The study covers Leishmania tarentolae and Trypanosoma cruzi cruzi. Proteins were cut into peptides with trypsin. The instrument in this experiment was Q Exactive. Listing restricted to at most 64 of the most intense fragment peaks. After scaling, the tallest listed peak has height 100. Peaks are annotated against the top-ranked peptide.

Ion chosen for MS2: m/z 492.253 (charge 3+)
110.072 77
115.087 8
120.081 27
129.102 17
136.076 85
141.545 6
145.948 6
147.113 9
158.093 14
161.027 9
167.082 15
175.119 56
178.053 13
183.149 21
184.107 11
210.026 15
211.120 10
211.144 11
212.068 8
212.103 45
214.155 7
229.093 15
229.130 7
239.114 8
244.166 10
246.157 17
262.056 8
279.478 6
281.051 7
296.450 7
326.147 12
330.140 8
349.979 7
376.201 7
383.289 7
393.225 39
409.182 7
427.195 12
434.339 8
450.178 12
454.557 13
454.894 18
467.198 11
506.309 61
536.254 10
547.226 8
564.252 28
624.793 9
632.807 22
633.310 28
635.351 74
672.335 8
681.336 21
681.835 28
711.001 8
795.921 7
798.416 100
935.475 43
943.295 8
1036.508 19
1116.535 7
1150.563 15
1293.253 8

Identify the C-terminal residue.
Arginine [R].

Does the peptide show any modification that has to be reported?
None.

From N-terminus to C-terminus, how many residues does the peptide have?
Residue count: 12.

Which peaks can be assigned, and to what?
175.119 → y1
246.157 → y2
393.225 → y3
506.309 → y4
635.351 → y5
798.416 → y6
935.475 → y7
1150.563 → y9
632.807 → y10²⁺
681.336 → y11²⁺
454.557 → y11³⁺
211.144 → b2
158.093 → y1-NH3
229.130 → y2-NH3
376.201 → y3-NH3
672.335 → y11-H2O²⁺
183.149 → a2
184.107 → int(PN-CO)
211.120 → int(TH-CO)
212.103 → int(PN)
229.093 → int(NN)
239.114 → int(TH)
326.147 → int(PNN)
330.140 → int(NNT)
427.195 → int(PNNT)
467.198 → int(NNTH)
564.252 → int(PNNTH)
110.072 → imm H
120.081 → imm F
136.076 → imm Y
454.894 → y11³⁺ isotope
633.310 → y10²⁺ isotope
681.835 → y11²⁺ isotope

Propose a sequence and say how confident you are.
LPNNTHYELFAR
Posterior probability: 0.99
Alternatives: none